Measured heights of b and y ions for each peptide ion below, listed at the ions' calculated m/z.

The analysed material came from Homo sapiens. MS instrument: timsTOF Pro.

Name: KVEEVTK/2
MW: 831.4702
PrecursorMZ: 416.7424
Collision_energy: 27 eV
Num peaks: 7
228.17 999 b2
347.23 538 y3
357.21 689 b3
476.27 643 y4
486.26 371 b4
686.37 469 b6
704.38 779 y6

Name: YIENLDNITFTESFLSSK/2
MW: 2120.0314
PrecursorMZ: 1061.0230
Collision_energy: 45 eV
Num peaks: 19
321.18 543 y3
406.20 676 b3
434.26 445 y4
520.24 635 b4
581.33 791 y5
633.32 560 b5
668.36 999 y6
748.35 647 b6
797.40 508 y7
862.39 595 b7
898.45 208 y8
975.48 283 b8
1045.52 399 y9
1146.57 681 y10
1259.65 185 y11
1373.69 445 y12
1453.68 578 b12
1488.72 681 y13
1601.81 421 y14

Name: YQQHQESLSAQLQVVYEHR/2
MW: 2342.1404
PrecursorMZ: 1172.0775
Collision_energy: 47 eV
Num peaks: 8
441.22 855 y3
604.28 541 y4
685.31 578 b5
930.48 481 y7
1014.46 999 b8
1043.56 855 y8
1101.50 975 b9
1172.53 397 b10

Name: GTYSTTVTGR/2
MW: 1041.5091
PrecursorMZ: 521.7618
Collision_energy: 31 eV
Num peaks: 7
333.19 240 y3
409.17 92 b4
432.26 325 y4
533.30 592 y5
634.35 999 y6
721.38 616 y7
884.45 310 y8

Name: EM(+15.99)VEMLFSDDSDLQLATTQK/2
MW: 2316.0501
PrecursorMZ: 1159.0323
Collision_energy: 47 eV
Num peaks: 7
376.22 930 y3
477.27 964 y4
548.30 999 y5
661.39 562 y6
789.45 643 y7
1098.45 333 b9
1421.68 792 y13

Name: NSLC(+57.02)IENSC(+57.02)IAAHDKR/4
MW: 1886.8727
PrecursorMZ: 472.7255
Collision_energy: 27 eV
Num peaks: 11
303.21 566 y2
405.73 918 y7++
485.75 664 y8++
555.30 681 y4
586.29 358 y10++
626.34 936 y5
650.81 606 y11++
697.37 849 y6
810.46 999 y7
970.49 64 y8
1300.61 329 y11

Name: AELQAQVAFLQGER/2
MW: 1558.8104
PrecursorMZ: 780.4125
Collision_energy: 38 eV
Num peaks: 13
442.23 737 b4
489.24 485 y4
513.27 824 b5
602.33 669 y5
641.33 592 b6
740.39 786 b7
749.39 466 y6
811.43 999 b8
820.43 446 y7
919.50 960 y8
1047.56 747 y9
1118.60 466 y10
1246.65 437 y11